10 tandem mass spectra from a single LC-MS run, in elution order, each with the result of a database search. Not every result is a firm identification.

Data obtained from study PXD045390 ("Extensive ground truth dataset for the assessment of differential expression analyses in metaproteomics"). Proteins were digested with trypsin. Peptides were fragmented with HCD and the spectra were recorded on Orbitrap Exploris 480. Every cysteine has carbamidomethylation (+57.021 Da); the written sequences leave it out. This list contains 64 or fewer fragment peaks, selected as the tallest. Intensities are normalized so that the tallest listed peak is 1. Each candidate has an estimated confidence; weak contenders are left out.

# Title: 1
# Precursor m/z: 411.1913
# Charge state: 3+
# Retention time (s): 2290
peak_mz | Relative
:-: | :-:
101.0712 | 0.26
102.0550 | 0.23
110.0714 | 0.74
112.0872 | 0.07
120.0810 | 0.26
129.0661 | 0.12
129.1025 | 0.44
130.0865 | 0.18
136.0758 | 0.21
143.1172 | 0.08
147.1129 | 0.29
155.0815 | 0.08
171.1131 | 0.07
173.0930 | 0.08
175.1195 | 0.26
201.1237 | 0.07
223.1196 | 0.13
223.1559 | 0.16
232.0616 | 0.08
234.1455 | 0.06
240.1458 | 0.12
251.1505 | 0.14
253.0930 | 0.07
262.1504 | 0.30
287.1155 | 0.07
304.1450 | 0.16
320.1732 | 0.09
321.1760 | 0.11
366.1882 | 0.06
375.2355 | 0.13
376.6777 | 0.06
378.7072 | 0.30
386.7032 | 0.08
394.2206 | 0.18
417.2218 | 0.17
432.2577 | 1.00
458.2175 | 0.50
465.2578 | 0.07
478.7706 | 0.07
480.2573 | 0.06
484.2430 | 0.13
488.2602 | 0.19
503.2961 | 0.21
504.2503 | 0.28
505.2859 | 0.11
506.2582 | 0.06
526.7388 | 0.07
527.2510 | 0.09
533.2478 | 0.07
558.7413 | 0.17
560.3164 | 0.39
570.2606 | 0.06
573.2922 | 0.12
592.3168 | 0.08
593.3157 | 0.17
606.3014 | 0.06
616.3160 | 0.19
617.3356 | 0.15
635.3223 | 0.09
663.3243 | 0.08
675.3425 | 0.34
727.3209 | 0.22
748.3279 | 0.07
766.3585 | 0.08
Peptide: GERFEEYSSK
Estimated probability: 0.85
Competing matches: another sequence or form [0.15]
Chemical formula: C53H78N14O20
Error: +0.3 ppm
Source protein: Conserved hypothetical exported protein (RL0971, Q1MKN6)
Matched peaks: 102.0550 (imm. E); 112.0872 (imm. R-NH3); 120.0810 (imm. F); 129.1025 (y1-H2O); 130.0865 (y1-NH3); 136.0758 (imm. Y); 147.1129 (y1); 234.1455 (y2); 321.1760 (y3); 484.2430 (y4); 748.3279 (b6)
Further peaks fit a co-eluting peptide: RYPAQLSGGQR, 3+, precursor 411.55. Ions: 175.1195 (y1); 320.1732 (b2); 417.2218 (y4); 488.2602 (b4); 504.2503 (y5); 617.3356 (y6)

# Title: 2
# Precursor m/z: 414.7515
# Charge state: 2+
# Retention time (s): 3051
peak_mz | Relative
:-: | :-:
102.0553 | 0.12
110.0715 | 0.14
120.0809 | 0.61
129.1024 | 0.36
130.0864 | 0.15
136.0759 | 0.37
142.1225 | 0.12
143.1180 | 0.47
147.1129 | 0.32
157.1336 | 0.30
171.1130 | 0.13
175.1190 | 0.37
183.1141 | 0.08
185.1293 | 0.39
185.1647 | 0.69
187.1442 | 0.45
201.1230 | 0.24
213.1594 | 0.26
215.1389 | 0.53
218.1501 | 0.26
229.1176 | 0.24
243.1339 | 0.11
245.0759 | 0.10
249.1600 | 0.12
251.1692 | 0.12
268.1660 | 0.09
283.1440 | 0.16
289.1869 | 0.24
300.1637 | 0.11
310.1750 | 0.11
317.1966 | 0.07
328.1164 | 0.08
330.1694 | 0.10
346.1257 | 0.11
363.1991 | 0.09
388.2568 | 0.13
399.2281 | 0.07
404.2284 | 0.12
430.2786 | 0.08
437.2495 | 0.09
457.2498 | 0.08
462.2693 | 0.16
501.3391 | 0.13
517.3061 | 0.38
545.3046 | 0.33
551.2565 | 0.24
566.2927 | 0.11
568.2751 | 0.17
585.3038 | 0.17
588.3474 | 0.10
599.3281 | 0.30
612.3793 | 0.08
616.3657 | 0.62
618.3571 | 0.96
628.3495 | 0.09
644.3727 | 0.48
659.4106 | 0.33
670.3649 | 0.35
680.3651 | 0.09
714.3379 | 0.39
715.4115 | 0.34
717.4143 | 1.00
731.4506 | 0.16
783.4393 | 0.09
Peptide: IAVEAAVR
Estimated probability: 0.75
Competing matches: another sequence or form [0.25]
Matched peaks: 102.0553 (imm. E); 157.1336 (a2); 175.1190 (y1); 185.1293 (b2); 545.3046 (y5); 644.3727 (y6); 715.4115 (y7)

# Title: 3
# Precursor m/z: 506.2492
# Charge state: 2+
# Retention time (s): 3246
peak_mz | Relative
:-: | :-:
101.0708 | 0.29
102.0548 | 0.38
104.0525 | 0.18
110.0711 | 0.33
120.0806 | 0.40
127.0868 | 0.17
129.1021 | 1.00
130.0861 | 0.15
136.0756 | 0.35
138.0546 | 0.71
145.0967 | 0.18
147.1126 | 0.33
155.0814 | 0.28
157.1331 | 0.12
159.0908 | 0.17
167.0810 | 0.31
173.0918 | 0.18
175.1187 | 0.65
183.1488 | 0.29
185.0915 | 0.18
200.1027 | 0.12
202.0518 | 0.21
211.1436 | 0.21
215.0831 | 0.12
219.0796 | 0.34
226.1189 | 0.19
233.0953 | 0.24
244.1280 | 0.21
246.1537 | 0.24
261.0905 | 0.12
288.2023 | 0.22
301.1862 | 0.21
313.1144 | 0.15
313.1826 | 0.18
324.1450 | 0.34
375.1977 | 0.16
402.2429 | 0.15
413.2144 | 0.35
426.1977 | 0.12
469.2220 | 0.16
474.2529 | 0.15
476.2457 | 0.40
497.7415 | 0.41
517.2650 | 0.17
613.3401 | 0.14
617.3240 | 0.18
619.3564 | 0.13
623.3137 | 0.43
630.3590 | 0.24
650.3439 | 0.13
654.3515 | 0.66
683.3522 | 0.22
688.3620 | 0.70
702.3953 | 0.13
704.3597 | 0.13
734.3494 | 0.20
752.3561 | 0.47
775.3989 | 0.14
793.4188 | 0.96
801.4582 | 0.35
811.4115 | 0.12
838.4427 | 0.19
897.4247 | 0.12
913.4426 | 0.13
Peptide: AM[+15.9949]YLDQVR
Estimated probability: 0.80
Competing matches: another sequence or form [0.20]
Matched peaks: 101.0708 (imm. Q); 104.0525 (imm. M); 136.0756 (imm. Y); 155.0814 (b2-CH4SO); 175.1187 (y1); 219.0796 (b2); 402.2429 (y3); 474.2529 (precursor-CH4SO++); 497.7415 (precursor-NH3++); 517.2650 (y4); 613.3401 (y5-NH3); 630.3590 (y5); 775.3989 (y6-H2O); 793.4188 (y6)
Further peaks fit a co-eluting peptide: EMEFTEAR, 2+, precursor 506.72. Ions: 246.1537 (y2); 261.0905 (b2); 375.1977 (y3); 476.2457 (y4); 623.3137 (y5); 752.3561 (y6)

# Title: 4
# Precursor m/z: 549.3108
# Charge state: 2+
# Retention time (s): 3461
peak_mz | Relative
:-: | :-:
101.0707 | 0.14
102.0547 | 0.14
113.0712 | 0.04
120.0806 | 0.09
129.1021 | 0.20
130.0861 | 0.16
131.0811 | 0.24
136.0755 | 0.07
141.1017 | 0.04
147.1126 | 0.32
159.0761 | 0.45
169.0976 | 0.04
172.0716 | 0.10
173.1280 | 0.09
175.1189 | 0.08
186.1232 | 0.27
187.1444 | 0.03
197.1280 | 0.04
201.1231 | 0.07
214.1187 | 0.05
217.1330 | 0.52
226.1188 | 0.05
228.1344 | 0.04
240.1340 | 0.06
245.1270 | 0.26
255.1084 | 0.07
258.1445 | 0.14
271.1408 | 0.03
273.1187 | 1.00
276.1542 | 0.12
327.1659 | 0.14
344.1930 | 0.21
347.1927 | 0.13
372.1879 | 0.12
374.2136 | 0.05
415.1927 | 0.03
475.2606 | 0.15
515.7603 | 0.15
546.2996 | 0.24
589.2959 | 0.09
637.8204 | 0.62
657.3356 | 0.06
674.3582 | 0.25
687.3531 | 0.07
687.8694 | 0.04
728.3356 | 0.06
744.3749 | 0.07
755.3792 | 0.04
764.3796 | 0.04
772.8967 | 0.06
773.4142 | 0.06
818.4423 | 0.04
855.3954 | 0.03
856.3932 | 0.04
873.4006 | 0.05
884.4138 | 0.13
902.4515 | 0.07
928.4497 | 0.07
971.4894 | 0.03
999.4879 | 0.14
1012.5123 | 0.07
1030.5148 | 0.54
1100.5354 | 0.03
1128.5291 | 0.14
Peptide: no confident match
Some peaks fit a peptide that may have been co-isolated: TGNVPFPDRDTVAEK, 3+, precursor 549.28. Ions: 147.1126 (y1); 159.0761 (b2); 273.1187 (b3); 276.1542 (y2); 347.1927 (y3); 372.1879 (b4); 818.4423 (y7); 1030.5148 (y9)

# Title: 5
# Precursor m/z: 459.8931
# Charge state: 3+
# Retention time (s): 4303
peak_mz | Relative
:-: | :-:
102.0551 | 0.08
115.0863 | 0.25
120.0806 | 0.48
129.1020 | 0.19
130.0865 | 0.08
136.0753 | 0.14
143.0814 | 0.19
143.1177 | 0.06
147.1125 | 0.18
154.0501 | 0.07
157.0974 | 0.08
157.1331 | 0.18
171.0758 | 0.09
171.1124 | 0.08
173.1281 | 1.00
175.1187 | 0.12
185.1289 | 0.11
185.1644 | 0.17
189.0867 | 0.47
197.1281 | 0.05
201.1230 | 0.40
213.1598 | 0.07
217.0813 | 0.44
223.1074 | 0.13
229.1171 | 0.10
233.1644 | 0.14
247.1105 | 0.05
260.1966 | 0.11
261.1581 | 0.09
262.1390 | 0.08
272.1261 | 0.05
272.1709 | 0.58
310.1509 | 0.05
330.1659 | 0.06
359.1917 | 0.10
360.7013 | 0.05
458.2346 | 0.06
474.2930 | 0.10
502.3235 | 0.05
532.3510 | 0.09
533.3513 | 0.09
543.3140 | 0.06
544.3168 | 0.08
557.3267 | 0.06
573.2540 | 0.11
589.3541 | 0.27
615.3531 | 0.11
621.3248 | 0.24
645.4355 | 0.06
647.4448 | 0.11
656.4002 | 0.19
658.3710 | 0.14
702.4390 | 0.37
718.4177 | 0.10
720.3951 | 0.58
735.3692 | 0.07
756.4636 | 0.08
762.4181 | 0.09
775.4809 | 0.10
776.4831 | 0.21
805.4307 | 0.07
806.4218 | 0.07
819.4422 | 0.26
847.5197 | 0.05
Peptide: SYVEAAALDADPR
Estimated probability: 0.30
Competing matches: SYVEAAAIDADPR [0.15]; LDQGEDYPEALK [0.10]; another sequence or form [0.45]
Matched peaks (first sequence): 102.0551 (imm. E); 136.0753 (imm. Y); 175.1187 (y1); 223.1074 (a2); 272.1709 (y2); 458.2346 (y4); 573.2540 (y5)

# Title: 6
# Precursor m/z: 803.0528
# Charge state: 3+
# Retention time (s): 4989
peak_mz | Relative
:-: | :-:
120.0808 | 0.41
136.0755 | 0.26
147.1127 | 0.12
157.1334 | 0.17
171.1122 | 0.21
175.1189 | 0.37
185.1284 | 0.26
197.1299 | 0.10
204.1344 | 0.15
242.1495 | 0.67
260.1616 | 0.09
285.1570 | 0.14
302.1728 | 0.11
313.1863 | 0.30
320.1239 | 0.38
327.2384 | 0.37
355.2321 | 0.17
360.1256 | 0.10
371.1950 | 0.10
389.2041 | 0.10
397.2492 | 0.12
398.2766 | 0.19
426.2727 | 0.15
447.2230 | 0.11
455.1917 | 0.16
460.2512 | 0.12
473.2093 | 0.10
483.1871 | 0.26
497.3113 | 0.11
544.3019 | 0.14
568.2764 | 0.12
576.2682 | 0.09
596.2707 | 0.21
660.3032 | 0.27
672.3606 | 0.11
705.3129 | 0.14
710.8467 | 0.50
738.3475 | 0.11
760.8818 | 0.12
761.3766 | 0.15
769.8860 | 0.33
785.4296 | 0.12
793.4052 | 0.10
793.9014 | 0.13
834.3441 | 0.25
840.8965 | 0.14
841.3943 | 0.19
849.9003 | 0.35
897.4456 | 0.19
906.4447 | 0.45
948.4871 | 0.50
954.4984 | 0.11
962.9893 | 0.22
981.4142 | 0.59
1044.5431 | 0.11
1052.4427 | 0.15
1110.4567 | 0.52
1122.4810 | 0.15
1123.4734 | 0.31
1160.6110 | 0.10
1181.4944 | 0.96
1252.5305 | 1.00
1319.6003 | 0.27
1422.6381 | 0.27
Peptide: GDFYILCPDNDVARPVDERR
Estimated probability: 0.90
Chemical formula: C103H159N31O34S
Error: -0.9 ppm
Matched peaks: 120.0808 (imm. F); 136.0755 (imm. Y); 175.1189 (y1); 320.1239 (b3); 455.1917 (a4); 483.1871 (b4); 568.2764 (a5); 596.2707 (b5); 760.8818 (y13-H2O++); 761.3766 (y13-NH3++); 769.8860 (y13++); 840.8965 (y14-H2O++); 841.3943 (y14-NH3++); 849.9003 (y14++); 897.4456 (y15-H2O++); 906.4447 (y15++); 962.9893 (y16++)
Further peaks fit a co-eluting peptide: LAGLAAEFEEENEGK, 2+, precursor 803.88. Ions: 147.1127 (y1); 185.1284 (b2); 204.1344 (y2); 242.1495 (b3); 355.2321 (b4); 426.2727 (b5); 447.2230 (y4); 497.3113 (b6); 834.3441 (y7); 981.4142 (y8); 1110.4567 (y9); 1181.4944 (y10); 1252.5305 (y11); 1422.6381 (y13)

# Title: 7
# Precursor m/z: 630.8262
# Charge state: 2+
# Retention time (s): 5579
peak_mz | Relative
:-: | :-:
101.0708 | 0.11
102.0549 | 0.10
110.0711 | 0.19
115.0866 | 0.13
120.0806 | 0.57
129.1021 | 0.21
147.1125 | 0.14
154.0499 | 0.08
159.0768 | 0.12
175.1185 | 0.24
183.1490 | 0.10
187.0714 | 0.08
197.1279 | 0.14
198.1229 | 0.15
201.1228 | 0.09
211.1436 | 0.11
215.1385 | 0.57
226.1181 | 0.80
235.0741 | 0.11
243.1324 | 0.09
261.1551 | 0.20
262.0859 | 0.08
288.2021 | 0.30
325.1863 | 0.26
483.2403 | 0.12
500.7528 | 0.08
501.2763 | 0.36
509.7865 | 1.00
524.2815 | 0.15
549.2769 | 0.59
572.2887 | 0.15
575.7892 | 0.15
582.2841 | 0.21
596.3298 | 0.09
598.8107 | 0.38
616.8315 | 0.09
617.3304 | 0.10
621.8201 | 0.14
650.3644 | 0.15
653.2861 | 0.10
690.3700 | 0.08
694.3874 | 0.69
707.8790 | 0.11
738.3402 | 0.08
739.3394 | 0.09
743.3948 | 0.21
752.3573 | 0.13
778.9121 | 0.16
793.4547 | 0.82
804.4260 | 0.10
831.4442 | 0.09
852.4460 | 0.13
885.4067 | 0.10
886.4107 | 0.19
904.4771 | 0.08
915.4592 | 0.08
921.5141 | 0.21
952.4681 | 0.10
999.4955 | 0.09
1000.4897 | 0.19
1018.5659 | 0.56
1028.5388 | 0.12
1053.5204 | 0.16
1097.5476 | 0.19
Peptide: unassigned
Some peaks fit a peptide that may have been co-isolated: EIPQVGLTTFR, 2+, precursor 630.85. Ions: 175.1185 (y1); 243.1324 (b2); 524.2815 (y4); 694.3874 (y6); 793.4547 (y7); 921.5141 (y8); 1018.5659 (y9)

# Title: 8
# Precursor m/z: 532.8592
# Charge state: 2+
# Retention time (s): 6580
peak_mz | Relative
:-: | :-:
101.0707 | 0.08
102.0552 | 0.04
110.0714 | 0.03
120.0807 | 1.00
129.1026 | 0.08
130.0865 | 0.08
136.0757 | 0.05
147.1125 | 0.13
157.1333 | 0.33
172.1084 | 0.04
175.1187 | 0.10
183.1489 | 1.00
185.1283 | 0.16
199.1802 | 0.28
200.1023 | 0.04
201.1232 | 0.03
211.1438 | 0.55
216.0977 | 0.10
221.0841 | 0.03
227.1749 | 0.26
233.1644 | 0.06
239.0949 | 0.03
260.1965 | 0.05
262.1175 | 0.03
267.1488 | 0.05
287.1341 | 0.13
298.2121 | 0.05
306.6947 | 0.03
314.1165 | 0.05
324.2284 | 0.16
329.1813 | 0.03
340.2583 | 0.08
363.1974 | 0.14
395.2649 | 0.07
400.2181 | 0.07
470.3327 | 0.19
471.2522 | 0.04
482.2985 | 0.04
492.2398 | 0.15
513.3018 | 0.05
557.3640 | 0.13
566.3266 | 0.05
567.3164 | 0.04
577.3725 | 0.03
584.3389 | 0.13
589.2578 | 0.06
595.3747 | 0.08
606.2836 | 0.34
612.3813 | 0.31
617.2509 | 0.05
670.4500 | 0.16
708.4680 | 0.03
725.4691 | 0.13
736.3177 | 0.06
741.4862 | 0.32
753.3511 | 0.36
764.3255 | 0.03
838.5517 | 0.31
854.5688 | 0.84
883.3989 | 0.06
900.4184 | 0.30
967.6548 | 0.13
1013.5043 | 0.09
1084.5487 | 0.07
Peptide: no confident match
Some peaks fit a peptide that may have been co-isolated: ALISQALFFNESTR, 3+, precursor 532.95. Ions: 175.1187 (y1); 185.1283 (b2); 298.2121 (b3); 363.1974 (y3); 492.2398 (y4); 513.3018 (b5); 584.3389 (b6); 606.2836 (y5); 753.3511 (y6); 900.4184 (y7); 1013.5043 (y8); 1084.5487 (y9)

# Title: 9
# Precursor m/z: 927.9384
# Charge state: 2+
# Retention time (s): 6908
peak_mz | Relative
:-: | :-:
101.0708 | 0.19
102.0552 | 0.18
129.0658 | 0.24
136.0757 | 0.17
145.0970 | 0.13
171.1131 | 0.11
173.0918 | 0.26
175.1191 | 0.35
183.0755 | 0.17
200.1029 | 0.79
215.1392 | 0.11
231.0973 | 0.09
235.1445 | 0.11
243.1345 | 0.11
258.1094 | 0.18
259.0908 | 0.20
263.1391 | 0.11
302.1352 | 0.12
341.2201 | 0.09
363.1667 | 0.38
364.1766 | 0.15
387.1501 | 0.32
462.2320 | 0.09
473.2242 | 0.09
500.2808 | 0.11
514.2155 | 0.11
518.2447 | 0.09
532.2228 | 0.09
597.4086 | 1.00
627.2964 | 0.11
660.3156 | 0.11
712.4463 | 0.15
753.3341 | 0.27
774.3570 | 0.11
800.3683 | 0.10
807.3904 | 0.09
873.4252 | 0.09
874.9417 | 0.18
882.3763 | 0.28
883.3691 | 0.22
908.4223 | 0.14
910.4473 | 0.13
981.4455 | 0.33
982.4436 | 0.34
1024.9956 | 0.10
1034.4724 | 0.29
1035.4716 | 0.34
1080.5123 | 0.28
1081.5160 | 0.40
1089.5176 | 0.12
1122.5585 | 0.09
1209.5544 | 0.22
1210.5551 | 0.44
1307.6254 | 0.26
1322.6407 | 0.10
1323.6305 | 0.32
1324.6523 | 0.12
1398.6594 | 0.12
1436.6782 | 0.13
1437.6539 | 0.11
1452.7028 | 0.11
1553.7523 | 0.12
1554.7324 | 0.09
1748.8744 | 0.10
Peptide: no confident match
Some peaks fit a peptide that may have been co-isolated: TAETELEVVEGMQFDR, 2+, precursor 927.43. Ions: 173.0918 (b2); 175.1191 (y1); 302.1352 (b3); 532.2228 (b5); 753.3341 (y6); 774.3570 (b7); 873.4252 (b8); 882.3763 (y7); 981.4455 (y8); 1080.5123 (y9); 1209.5544 (y10); 1322.6407 (y11)

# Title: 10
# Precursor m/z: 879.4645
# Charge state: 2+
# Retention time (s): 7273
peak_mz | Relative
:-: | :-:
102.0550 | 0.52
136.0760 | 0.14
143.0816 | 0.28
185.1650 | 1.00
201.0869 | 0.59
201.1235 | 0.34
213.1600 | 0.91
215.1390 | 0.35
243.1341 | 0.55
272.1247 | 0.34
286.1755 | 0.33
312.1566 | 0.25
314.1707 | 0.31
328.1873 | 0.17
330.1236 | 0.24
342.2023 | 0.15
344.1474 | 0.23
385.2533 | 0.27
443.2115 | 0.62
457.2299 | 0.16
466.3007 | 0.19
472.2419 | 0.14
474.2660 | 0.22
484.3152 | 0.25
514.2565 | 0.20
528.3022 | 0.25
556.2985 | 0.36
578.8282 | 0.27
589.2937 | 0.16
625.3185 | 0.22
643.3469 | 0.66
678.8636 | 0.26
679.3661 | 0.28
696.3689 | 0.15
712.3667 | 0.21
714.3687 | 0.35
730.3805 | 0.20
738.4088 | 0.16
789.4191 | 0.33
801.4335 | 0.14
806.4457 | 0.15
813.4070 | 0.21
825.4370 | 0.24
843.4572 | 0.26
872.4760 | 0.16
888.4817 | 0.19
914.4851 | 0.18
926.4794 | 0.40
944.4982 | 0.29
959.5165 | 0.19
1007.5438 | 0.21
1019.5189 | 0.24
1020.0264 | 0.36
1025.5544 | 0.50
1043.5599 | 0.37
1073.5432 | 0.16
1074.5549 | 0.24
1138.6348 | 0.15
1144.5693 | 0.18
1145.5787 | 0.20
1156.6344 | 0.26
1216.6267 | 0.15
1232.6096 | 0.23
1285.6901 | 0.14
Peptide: unassigned